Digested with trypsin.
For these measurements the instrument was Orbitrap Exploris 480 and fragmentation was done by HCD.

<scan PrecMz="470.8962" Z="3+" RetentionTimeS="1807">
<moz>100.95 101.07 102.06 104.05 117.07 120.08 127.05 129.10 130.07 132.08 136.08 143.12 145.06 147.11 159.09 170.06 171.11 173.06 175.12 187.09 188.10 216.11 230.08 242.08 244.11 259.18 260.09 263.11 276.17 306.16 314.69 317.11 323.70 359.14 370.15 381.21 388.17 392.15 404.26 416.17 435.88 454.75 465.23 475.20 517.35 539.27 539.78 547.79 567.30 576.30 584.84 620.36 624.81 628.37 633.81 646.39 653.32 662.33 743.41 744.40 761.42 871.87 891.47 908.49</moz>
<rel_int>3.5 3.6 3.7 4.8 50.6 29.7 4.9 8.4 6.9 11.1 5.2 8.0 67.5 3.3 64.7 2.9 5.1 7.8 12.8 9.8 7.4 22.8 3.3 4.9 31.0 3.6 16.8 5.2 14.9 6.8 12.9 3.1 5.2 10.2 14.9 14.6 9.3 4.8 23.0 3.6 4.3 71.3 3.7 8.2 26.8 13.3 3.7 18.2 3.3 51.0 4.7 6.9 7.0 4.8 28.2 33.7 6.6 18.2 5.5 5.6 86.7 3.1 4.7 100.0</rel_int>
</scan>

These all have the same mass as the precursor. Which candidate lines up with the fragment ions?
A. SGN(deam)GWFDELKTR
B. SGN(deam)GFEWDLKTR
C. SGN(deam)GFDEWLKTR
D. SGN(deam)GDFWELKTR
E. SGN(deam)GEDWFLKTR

A
Counting the matched b and y ions gives 18 for A, 12 for B, 12 for C, 14 for D and 12 for E.

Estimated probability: 0.99
Annotation:
y7 908.49
y6 761.42
y7^2 454.75
b2 145.06
W immonium 159.09
y9^2 576.30
a2 117.07
y5 646.39
int(GW) 244.11
F immonium 120.08
y10^2 633.81
y4 517.35
y3 404.26
int(GW-CO) 216.11
y11^2 662.33
y8^2 547.79
b3 260.09
y2 276.17
y6^2 381.21
y8-NH3^2 539.27
y5-H2O^2 314.69
y1 175.12
int(N(deam)GW) 359.14
int(GN(deam)) 173.06
y10-H2O^2 624.81
y11-H2O^2 653.32
y6-H2O 743.41
int(FD) 263.11
y5^2 323.70
b3-H2O 242.08
b2-H2O 127.05
int(FDE) 392.15
y7-NH3 891.47
E immonium 102.06
precursor-NH3^3 465.23
y4^2 259.18
int(GN(deam)G) 230.08
y9-H2O^2 567.30
b4 317.11